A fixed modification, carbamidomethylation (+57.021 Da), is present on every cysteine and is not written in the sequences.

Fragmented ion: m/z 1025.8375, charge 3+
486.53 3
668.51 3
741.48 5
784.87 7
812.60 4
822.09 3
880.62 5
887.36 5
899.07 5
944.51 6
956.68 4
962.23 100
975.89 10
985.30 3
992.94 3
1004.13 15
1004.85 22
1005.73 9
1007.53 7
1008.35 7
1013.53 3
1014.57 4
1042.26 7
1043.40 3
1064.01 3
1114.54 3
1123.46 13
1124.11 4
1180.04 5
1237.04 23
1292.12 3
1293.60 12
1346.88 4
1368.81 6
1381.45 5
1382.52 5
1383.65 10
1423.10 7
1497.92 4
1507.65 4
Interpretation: ETSTALNLYDTDAIDRM(+15.99)ILTGEYVAQR
Confidence in the match: probable, 90%
Explained intensity: 19%
Backbone bonds with an ion: 5 of 26
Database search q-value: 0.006
Protein: Oligopeptide transport system substrate-binding protein (C8U37_10833, A0A2T5IKW5)
Neutral mass: 3074.491 Da
Stretches of unproven order: E1-T2, S3-L6, D10-R27
Identified fragments:
mz,ion
975.89,y17-H2O²⁺ or y17-NH3²⁺
1042.26,y18²⁺
1114.54,y19-H2O²⁺
1123.46,y19²⁺
1180.04,y20²⁺
1237.04,y21²⁺
1423.10,y25²⁺

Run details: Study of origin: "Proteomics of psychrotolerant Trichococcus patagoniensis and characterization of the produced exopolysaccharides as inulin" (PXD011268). Biological source: Trichococcus patagoniensis. Recorded for this sample: strain: DSM 18806T; material: cells; treatment: growth at 30 °C; extract: French press lysate, in-gel tryptic digest; fraction: gel slice a. enzyme=trypsin. The instrument in this experiment was LTQ Orbitrap; ions were fragmented by CID. Fragment m/z values are accurate only to about 0.5.